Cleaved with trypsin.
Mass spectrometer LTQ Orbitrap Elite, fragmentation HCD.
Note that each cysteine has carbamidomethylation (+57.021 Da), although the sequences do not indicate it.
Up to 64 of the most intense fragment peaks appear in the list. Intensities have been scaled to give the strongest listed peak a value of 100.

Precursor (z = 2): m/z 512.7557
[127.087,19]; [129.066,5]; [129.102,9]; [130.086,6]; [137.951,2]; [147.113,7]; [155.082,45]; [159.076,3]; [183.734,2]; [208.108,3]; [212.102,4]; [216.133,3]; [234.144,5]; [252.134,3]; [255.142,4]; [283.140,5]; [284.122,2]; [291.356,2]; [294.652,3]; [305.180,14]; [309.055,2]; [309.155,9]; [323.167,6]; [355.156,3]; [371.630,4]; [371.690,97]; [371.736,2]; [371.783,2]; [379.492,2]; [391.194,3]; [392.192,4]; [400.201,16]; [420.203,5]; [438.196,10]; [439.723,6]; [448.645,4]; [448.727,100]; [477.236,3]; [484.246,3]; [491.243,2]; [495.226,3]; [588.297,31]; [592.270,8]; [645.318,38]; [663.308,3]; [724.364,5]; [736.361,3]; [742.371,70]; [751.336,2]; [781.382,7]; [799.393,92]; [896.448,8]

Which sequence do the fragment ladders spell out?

The precursor at m/z 512.7557 with charge 2+ has a neutral mass of 1023.497 Da.

y ions in order from the C-terminus, measured from water plus a proton (19.018):
y1 147.113: +128.095 = K
y2 234.144: +87.031 = S
y3 305.180: +71.036 = A
y 491.243: +186.063 = tentatively W, or A + D, or E + G, order unknown
y 588.297: +97.054 = P
y 645.318: +57.021 = G
y 742.371: +97.053 = P
y 799.393: +57.022 = G
y 896.448: +97.055 = P
Final y -> MH+: 128.06 = tentatively Q, or A + G, order unknown

The b-ion series, read from the N-terminus, with a start of 1.007 (one proton):
b 129.066: +128.059 = tentatively Q, or A + G, order unknown
b 283.140: +154.074 = tentatively G + P, order unknown

That gives <128.059>PGPGP<186.063>ASK; these steps do not settle the rest.

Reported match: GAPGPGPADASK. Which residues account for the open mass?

128.059 = GA (calculated 128.059)
186.063 = AD (calculated 186.064)
The peptide's calculated mass is 1023.499 Da.

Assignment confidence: confident, 99%
Peak identities: y10^2+ = 448.73; y8^2+ = 371.69; y9 = 799.39; y8 = 742.37; internal PG = 155.08; y7 = 645.32; y6 = 588.30; internal PG-CO = 127.09; y9^2+ = 400.20; y3 = 305.18; internal PGPAD = 438.20; internal PGPG = 309.16; y1-H2O = 129.10; y10 = 896.45; y1 = 147.11; y9-H2O = 781.38; y7^2+ = 323.17; y10-H2O^2+ = 439.72; y1-NH3 = 130.09; b4 = 283.14; y8-H2O = 724.36; y2 = 234.14; b2 = 129.07; internal GPG = 212.10; a4 = 255.14; y6^2+ = 294.65; internal AS = 159.08; y2-H2O = 216.13; internal PGP = 252.13; b3-H2O = 208.11; y11^2+ = 484.25; y9-H2O^2+ = 391.19; y5 = 491.24; internal PAD = 284.12